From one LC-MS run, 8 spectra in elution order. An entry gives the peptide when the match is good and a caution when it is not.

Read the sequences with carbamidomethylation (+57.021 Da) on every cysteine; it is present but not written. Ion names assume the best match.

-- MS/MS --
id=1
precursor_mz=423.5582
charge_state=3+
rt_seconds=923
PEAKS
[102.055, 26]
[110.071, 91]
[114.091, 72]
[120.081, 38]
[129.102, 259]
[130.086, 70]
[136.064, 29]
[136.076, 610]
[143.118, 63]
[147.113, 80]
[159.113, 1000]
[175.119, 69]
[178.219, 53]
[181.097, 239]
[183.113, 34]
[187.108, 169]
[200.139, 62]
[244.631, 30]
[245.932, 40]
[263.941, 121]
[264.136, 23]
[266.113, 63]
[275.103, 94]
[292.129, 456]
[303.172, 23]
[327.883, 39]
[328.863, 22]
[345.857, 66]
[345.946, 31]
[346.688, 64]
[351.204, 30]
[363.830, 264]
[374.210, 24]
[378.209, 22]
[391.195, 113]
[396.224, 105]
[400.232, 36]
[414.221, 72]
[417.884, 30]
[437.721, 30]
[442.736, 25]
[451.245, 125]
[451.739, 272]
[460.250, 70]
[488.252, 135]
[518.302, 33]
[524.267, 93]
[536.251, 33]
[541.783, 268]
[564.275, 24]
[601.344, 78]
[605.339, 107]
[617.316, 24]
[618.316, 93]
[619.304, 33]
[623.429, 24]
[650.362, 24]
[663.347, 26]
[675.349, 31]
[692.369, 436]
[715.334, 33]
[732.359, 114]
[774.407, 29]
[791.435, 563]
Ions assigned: no assignments
Interpretation: no reliable match

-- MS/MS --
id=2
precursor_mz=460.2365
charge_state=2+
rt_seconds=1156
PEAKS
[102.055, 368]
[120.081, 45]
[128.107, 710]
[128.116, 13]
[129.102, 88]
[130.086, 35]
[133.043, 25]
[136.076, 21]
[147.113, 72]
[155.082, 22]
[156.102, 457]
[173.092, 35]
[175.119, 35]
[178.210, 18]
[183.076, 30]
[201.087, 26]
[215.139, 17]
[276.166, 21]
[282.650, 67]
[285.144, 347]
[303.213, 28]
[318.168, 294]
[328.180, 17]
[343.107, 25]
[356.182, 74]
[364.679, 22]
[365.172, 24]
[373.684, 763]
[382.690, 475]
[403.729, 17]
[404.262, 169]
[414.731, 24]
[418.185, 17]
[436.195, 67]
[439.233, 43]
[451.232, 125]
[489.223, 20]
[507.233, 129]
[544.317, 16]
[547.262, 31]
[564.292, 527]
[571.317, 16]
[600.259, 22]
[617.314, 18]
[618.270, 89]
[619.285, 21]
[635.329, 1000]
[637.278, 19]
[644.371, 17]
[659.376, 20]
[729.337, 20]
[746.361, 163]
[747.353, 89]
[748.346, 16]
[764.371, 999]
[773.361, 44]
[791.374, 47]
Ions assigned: y5 635.33 | y6 764.37 | y6-H2O(2+) 373.68 | a1 128.11 | y4 564.29 | y6(2+) 382.69 | b1 156.10 | imm(E) 102.06 | b2 285.14 | y5(2+) 318.17 | y3 404.26 | y6-H2O 746.36 | precursor-H2O(2+) 451.23 | y1-H2O 129.10 | b3 356.18 | y1 147.11 | y4(2+) 282.65 | b6 773.36 | y1-NH3 130.09 | int(EA-CO) 173.09 | y4-NH3 547.26 | int(EA-H2O) 183.08 | y2 303.21 | int(EA) 201.09 | imm(C(cam)) 133.04 | int(ACTR) 489.22 | y5-H2O 617.31 | int(CTR) 418.19
Interpretation: (ac)-LEACTRK
Est. probability: 85%
Order taken from the database: none

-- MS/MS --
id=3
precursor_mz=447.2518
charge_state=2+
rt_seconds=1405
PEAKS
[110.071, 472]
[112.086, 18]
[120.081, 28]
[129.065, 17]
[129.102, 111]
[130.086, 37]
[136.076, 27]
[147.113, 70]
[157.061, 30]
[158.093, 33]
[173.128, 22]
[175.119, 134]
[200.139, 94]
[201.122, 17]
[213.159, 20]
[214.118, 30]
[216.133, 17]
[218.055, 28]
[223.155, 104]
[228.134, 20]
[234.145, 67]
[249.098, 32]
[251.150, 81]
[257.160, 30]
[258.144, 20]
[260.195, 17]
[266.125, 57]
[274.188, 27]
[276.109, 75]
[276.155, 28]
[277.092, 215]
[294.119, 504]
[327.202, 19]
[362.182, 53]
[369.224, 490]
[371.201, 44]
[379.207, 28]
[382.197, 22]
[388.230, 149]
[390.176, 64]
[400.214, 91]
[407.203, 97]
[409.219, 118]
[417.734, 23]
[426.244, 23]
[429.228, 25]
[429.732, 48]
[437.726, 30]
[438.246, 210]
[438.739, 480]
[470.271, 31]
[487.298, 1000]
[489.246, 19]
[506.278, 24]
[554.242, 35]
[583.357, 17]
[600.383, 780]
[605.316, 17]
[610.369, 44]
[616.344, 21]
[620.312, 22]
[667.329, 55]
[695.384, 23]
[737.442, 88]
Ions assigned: y4 487.30 | y5 600.38 | b2 294.12 | y6(2+) 369.22 | precursor-NH3(2+) 438.74 | imm(H) 110.07 | b2-NH3 277.09 | precursor-H2O(2+) 438.25 | y3 388.23 | y1 175.12 | int(HI-CO) 223.16 | b3 407.20 | y6 737.44 | int(HI) 251.15 | b2-H2O 276.11 | b3-NH3 390.18 | a2 266.13 | y3-NH3 371.20 | y1-NH3 158.09 | y4-NH3 470.27 | int(VN) 214.12 | b1 157.06 | y2-NH3 257.16 | a3 379.21 | y2 274.19 | b4 506.28 | b5 620.31 | int(IV) 213.16 | int(IVN) 327.20 | b4-NH3 489.25 | imm(R-NH3) 112.09 | a1 129.07 | y5-NH3 583.36
Interpretation: (ac)-NHIVNVR
Est. probability: 85%
Order taken from the database: none

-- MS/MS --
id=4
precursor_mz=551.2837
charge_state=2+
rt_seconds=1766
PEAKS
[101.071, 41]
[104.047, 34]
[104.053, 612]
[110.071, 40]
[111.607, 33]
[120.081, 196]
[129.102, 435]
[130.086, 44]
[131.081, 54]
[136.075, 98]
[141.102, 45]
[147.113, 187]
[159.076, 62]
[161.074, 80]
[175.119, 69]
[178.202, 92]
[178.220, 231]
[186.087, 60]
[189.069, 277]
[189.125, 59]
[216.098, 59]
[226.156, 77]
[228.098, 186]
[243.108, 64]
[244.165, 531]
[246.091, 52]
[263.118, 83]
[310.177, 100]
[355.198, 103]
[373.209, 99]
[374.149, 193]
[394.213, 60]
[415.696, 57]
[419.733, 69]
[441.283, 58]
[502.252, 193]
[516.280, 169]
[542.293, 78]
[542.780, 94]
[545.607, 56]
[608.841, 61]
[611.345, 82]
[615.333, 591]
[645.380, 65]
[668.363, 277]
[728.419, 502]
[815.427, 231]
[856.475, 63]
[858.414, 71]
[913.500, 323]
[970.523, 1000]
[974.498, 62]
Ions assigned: y9 970.52 | imm(M) 104.05 | y5 615.33 | y2 244.17 | y6 728.42 | y1-H2O 129.10 | y8 913.50 | b2 189.07 | b4 374.15 | y4 502.25 | y1 147.11 | y3-H2O 355.20 | y3 373.21 | a2 161.07 | y2-H2O 226.16 | b8 858.41 | y7-H2O(2+) 419.73 | int(GGQ) 243.11 | y7 856.48 | int(GQ) 186.09 | b3 246.09 | y1-NH3 130.09 | imm(Q) 101.07
Interpretation: MGGQLLEEPK
Est. probability: 99%
Order taken from the database: none

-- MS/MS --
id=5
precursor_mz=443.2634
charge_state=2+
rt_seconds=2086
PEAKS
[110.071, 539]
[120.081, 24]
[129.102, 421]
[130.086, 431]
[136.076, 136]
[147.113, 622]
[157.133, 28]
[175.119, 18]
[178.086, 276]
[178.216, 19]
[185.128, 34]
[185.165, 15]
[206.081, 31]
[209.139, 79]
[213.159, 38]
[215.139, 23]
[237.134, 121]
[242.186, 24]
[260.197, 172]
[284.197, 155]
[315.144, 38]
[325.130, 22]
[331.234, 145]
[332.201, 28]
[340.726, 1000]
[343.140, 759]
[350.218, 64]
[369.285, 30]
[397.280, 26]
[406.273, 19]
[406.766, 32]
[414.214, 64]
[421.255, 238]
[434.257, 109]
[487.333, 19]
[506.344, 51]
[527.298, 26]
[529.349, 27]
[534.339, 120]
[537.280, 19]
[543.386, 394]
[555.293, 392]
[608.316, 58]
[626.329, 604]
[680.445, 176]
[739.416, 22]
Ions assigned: y6(2+) 340.73 | b2 343.14 | y1 147.11 | b5 626.33 | imm(H) 110.07 | y1-NH3 130.09 | y1-H2O 129.10 | y5 543.39 | b4 555.29 | a1 178.09 | int(HVIA) 421.26 | y6 680.45 | y2 260.20 | int(VIA) 284.20 | y3 331.23 | imm(Y) 136.08 | int(HV) 237.13 | precursor-H2O(2+) 434.26 | int(HV-CO) 209.14 | int(HVI) 350.22 | a3 414.21 | b5-H2O 608.32 | int(VI) 213.16 | a2 315.14 | int(IA) 185.13 | b1 206.08 | int(IA-CO) 157.13 | a4 527.30 | int(VIAI) 397.28 | y2-H2O 242.19 | b6 739.42 | b2-H2O 325.13 | b4-H2O 537.28 | int(VI-CO) 185.17
Interpretation: (ac)-YHVIAIK
Est. probability: 90%
Order taken from the database: V3-I4

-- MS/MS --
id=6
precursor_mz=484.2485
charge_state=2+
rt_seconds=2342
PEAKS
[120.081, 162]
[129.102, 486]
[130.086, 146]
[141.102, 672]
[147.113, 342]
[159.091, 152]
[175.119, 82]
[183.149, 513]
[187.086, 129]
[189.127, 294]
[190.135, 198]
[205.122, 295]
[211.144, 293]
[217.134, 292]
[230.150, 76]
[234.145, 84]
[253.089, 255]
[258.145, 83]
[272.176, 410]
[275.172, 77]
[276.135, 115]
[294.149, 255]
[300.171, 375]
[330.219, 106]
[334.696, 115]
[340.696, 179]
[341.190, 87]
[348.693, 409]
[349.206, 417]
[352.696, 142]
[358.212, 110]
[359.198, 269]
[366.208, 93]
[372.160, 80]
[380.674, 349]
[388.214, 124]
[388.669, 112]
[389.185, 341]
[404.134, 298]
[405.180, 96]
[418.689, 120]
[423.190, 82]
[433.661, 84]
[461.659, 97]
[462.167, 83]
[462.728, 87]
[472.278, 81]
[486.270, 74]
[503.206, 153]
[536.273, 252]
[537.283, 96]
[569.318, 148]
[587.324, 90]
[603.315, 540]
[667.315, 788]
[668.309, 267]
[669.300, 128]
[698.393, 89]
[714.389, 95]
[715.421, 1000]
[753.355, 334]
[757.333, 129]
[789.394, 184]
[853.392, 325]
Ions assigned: y5 667.32 | y5-CH4SO 603.32 | y1-H2O 129.10 | a2 272.18 | b2 300.17 | y1 147.11 | y6 853.39 | y2 294.15 | y4 536.27 | y6-CH4SO 789.39 | imm(W) 159.09 | y1-NH3 130.09 | y6-NH3(2+) 418.69 | y3-H2O 405.18 | y3 423.19 | y4-CH4SO 472.28 | y2-CH4SO 230.15
Interpretation: IWMLEM(ox)K isolated at M+1
Est. probability: 90%
Order taken from the database: none

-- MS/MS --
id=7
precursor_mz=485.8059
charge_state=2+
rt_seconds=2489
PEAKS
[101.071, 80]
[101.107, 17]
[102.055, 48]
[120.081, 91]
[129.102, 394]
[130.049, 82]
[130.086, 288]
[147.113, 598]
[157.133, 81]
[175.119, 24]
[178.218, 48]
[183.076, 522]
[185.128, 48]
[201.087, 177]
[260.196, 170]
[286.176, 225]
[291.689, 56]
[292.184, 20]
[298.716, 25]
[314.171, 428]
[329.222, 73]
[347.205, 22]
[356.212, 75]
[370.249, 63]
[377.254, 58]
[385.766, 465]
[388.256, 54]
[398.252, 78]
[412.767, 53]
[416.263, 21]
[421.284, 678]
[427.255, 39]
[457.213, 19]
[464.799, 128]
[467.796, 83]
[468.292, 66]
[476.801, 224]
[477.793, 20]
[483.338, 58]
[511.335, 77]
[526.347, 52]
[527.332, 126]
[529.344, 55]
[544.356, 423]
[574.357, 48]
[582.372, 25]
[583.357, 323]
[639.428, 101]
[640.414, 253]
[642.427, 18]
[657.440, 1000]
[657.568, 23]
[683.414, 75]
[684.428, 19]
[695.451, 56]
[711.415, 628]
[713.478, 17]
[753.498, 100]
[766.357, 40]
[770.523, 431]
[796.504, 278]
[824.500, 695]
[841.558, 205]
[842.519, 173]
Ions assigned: y5 657.44 | b7 824.50 | y7(2+) 421.28 | b6 711.42 | y1 147.11 | b2-H2O 183.08 | y6(2+) 385.77 | y6 770.52 | b3 314.17 | y4 544.36 | y1-H2O 129.10 | b5 583.36 | y1-NH3 130.09 | a7 796.50 | y5-NH3 640.41 | a3 286.18 | precursor-H2O(2+) 476.80 | y7 841.56 | b2 201.09 | y2 260.20 | y4-NH3 527.33 | y6-NH3 753.50 | b1 130.05 | int(AL-CO) 157.13 | imm(Q) 101.07 | int(LRQ) 398.25 | int(LLRQ) 511.34 | b6(2+) 356.21 | y5(2+) 329.22 | y6-NH3(2+) 377.25 | y3 388.26 | y7-NH3(2+) 412.77 | y4-H2O 526.35 | a1 102.06 | int(AL) 185.13 | b4 427.26 | b6-H2O(2+) 347.21 | b5(2+) 292.18 | imm(K) 101.11
Interpretation: (ac)-SALLRQIK
Est. probability: 90%
Order taken from the database: none

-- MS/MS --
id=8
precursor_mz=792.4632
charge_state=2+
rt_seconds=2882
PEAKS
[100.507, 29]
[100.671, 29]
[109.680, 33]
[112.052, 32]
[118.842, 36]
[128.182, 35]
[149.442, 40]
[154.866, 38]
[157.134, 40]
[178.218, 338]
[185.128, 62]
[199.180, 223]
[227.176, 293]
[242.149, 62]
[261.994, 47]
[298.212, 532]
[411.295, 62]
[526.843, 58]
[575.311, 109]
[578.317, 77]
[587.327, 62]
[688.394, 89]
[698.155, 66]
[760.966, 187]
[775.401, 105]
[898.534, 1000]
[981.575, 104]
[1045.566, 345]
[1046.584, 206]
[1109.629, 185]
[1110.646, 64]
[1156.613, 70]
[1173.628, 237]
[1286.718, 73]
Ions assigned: y8 898.53 | b3 298.21 | y9 1045.57 | b2 227.18 | y10 1173.63 | a2 199.18 | y10-CH4SO 1109.63 | y5 575.31 | y9-CH4SO 981.58 | y6 688.39 | y10-H2O(2+) 578.32 | y11 1286.72 | y10-NH3 1156.61 | b10 1110.65 | y10(2+) 587.33 | b4 411.30 | int(IA) 185.13 | int(LQ) 242.15 | int(IA-CO) 157.13
Interpretation: LIALQM(ox)PLLTEGIR
Est. probability: 99%
Order taken from the database: P7-L8, E11-R14

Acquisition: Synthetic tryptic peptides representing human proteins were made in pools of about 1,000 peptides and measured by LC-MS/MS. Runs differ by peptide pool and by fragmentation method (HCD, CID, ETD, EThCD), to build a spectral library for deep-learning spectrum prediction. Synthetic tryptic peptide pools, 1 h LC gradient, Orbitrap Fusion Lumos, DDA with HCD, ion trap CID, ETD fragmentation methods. Recorded for this sample: run type: standard; material: synthetic tryptic peptide pool. Fragmentation mode: HCD. Sample: chemically synthesised peptides.